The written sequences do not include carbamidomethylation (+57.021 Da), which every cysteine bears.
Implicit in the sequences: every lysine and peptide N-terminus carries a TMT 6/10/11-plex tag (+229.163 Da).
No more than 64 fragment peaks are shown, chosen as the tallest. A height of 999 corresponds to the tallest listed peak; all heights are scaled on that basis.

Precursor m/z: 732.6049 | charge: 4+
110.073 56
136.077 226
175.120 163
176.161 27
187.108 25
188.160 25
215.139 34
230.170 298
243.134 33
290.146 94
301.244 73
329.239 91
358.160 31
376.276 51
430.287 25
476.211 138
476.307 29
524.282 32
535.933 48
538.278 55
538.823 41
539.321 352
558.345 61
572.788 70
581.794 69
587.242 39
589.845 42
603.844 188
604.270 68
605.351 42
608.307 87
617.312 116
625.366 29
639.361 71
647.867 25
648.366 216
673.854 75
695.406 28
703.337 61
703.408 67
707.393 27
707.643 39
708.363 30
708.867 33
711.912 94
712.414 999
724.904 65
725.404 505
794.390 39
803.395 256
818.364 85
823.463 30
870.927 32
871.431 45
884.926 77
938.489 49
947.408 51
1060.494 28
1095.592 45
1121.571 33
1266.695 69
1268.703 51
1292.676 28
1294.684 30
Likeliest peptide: TVQHQDHSALSGDYVIEDVQGEDR (0.98)
Modified residues: only the fixed ones
Mass error: +0.3 ppm
Intensity explained: 41%
Cleavages seen: 19 of 23
Source protein: eEF1A lysine and N-terminal methyltransferase (Mettl13, Q91YR5)
Position in protein: 385-408
Order not shown by the fragments: T1-V2, S11-D13, G21-E22
Identified fragments: 110.073 is imm. H; 136.077 is imm. Y; 175.120 is y1; 230.170 is intact tag; 290.146 is y2; 358.160 is int. IED; 430.287 is b2; 476.211 is y4; 535.933 is b13^3; 538.278 is b7^2; 558.345 is b3; 572.788 is b8-18^2; 581.794 is b8^2; 587.242 is y5-17; 604.270 is y5; 608.307 is b9-18^2; 617.312 is b9^2; 673.854 is b10^2; 695.406 is b4; 703.337 is y6; 708.363 is b11-18^2; 708.867 is b11-18^2 iso1; 794.390 is b13-18^2; 803.395 is b13^2; 818.364 is y7; 823.463 is b5; 884.926 is b14^2; 938.489 is b6; 947.408 is y8; 1060.494 is y9

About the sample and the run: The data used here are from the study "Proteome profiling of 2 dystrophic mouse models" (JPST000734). The sample comes from Mus musculus. The digest was prepared with trypsin. These are HCD spectra acquired on Q Exactive.